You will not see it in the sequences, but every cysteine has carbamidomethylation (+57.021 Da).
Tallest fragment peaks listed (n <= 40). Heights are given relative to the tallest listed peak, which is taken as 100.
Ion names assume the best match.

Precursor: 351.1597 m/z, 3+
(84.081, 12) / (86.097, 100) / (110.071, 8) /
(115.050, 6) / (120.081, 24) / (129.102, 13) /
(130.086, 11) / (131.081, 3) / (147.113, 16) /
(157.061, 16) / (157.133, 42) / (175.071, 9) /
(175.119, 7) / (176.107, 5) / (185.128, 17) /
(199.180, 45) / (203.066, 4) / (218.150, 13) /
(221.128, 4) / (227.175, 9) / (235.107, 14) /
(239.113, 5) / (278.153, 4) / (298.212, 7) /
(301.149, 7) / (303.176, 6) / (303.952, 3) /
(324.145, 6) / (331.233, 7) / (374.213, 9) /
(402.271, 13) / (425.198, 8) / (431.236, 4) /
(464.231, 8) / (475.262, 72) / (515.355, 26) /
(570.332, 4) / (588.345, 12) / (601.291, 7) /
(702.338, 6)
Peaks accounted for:
147.113  y1
278.153  y2
464.231  y3
601.291  y4
301.149  y4++
702.338  y5
203.066  b2
129.102  y1-H2O
130.086  y1-NH3
175.071  a2
84.081  imm(K-NH3)
110.071  imm(H)
120.081  imm(F)
Suggested sequence: SDFTHWMK, probability 0.99
PTMs: none; Chemical formula: C48H66N12O13S; Calculated mass: 1050.4593 Da; Backbone bonds with an ion: 6 of 7; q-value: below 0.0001; From protein: Nebulin (Neb, A0A571BF58)

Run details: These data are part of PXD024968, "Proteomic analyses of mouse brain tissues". Sample species: Mus musculus. The proteins were cleaved with trypsin. Run on Q Exactive HF, fragmented with HCD.